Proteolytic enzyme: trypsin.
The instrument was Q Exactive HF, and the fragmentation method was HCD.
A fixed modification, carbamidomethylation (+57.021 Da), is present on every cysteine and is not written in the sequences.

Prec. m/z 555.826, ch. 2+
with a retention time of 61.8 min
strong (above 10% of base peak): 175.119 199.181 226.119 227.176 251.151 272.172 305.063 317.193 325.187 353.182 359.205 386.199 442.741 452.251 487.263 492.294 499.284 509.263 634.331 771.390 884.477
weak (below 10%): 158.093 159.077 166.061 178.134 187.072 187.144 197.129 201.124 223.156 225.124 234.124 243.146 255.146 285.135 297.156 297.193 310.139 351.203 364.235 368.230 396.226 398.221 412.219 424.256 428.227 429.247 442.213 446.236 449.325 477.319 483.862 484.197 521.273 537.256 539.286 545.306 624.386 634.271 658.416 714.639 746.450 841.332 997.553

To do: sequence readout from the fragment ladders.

For precursor m/z 555.826 and charge 2+: neutral mass 1109.637 Da.

Take water plus a proton (19.018) as the start and read the y series from the C-terminus:
y1 175.119: +156.101 = R
y2 272.172: +97.053 = P
y3 359.205: +87.033 = S
y4 487.263: +128.058 = Q
y5 634.331: +147.068 = F
y6 771.390: +137.059 = H
y7 884.477: +113.087 = L/I
y8 997.553: +113.076 = L/I
What remains between the final y ion and the whole peptide (MH+)? 113.09 = L/I

b ladder (N-terminus first), start = proton (1.007):
b2 227.176: +226.169 = maybe L/I + L/I
b4 477.319: +250.143 = a gap that may be H + L/I (this step gives no order)
b5 624.386: +147.067 = F

The matching sequence is LLLHFQSPR, which has a calculated mass of 1109.635 Da. The ladders do not distinguish L from I.

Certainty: high, 99%
Peaks accounted for: 158.09 = y1-NH3, 175.12 = y1, 199.18 = a2, 223.16 = int(LH-CO), 227.18 = b2, 251.15 = int(LH), 255.15 = y2-NH3, 272.17 = y2, 285.14 = int(HF), 359.21 = y3, 364.24 = int(LLH), 386.20 = y6++, 398.22 = int(LHF), 442.74 = y7++, 449.33 = a4, 477.32 = b4, 487.26 = y4, 499.28 = y8++, 624.39 = b5, 634.33 = y5, 771.39 = y6, 884.48 = y7, 997.55 = y8